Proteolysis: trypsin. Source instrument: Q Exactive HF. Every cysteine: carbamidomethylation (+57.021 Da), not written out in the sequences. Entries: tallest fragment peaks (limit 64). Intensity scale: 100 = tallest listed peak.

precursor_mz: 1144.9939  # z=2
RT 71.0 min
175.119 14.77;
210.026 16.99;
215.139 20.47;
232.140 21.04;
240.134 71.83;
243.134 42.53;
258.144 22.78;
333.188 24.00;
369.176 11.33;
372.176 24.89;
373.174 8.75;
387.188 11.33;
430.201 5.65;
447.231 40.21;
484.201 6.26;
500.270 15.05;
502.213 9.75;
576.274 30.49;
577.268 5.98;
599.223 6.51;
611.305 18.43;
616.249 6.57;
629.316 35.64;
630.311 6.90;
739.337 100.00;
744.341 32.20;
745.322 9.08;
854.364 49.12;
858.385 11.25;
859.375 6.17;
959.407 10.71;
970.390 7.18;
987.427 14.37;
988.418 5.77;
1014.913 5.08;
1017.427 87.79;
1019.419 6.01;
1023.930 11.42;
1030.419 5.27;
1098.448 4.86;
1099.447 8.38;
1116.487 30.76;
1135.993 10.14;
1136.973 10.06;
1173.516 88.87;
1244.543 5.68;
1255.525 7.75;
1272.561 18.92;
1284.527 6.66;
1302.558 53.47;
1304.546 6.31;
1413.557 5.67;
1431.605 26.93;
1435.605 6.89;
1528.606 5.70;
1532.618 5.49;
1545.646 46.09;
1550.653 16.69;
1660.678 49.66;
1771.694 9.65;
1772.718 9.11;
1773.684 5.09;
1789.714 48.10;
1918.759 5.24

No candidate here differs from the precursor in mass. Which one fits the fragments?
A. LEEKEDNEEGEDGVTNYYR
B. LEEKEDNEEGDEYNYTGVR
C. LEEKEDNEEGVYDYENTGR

It's C: LEEKEDNEEGVYDYENTGR. The counts of b and y ions that match are 17 for A, 17 for B and 25 for C.

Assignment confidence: confident
Peak identities: y6+ at 739.337; y10+ at 1173.516; y8+ at 1017.427; int EK-H2O at 240.134; y11+ at 1302.558; y14+ at 1660.678; y7+ at 854.364; y15+ at 1789.714; y13+ at 1545.646; b2+ at 243.134; y4+ at 447.231; b5+ at 629.316; b6+ at 744.341; y5+ at 576.274; y12+ at 1431.605; b3+ at 372.176; y3+ at 333.188; int EK at 258.144; y2+ at 232.140; a2+ at 215.139; b11+ at 1272.561; b5-H2O+ at 611.305; b13+ at 1550.653; b4+ at 500.270; y1+ at 175.119; b8+ at 987.427; y17++ at 1023.930; int EEK-H2O at 369.176; int EEK at 387.188; b7+ at 858.385; y16++ at 959.407; precursor-H2O++ at 1135.993; int EKED at 502.213; y15-H2O+ at 1771.694; int KED at 373.174; b9-NH3+ at 1099.447; b11-NH3+ at 1255.525; y13-NH3+ at 1528.606; y4-NH3+ at 430.201